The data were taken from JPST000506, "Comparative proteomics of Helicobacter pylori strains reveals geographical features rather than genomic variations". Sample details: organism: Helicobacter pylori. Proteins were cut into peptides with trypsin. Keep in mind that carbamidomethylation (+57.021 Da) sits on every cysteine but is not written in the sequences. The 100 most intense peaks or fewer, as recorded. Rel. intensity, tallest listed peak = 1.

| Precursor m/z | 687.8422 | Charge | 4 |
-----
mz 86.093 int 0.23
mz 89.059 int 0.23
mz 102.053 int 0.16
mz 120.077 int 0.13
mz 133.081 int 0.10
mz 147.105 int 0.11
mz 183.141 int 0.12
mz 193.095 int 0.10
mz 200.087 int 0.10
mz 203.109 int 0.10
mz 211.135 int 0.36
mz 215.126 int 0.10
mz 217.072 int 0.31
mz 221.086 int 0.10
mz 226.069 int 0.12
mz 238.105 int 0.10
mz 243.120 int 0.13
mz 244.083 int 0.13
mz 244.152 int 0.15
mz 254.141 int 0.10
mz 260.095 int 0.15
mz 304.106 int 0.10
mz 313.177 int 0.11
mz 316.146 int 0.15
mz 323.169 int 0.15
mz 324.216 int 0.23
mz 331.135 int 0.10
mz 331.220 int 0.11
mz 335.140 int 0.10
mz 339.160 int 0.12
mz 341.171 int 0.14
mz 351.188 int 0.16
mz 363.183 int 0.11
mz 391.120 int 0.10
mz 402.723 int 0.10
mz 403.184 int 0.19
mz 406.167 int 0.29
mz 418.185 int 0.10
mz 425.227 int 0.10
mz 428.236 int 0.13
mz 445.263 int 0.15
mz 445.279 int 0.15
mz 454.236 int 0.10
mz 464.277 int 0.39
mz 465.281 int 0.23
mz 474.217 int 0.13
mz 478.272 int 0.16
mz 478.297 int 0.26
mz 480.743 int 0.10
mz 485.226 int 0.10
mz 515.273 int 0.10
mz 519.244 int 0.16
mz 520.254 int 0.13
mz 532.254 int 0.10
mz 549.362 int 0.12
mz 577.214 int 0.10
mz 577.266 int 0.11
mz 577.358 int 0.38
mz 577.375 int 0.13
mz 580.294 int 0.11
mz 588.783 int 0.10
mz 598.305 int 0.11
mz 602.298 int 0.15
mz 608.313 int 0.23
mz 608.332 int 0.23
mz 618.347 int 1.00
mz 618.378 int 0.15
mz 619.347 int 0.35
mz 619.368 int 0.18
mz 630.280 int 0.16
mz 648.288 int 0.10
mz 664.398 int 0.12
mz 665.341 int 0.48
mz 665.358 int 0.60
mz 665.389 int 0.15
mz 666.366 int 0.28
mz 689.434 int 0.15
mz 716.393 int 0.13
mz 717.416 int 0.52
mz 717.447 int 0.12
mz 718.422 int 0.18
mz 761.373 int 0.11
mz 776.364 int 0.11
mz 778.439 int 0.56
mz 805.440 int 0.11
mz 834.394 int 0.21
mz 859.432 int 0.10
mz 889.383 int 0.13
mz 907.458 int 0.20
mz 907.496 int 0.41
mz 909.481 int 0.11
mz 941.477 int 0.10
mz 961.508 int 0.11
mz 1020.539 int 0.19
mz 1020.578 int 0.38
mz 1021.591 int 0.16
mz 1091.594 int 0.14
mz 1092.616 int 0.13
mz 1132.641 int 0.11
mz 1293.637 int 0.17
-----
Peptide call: NMPLIPGVSSSSEVMQALELGYNALK - 90%
Precursor mass error: -17.3 ppm
Bond coverage: 8 of 25
Neutral mass: 2747.340 Da
Identified fragments:
86.093,L/I immonium
445.279,y4+
608.332,y5+
665.358,y6+
666.366,y6+ isotope
716.393,y13-H2O++
778.439,y7+
805.440,b8-NH3+
907.496,y8+
909.481,b9+
1020.578,y9+
1091.594,y10+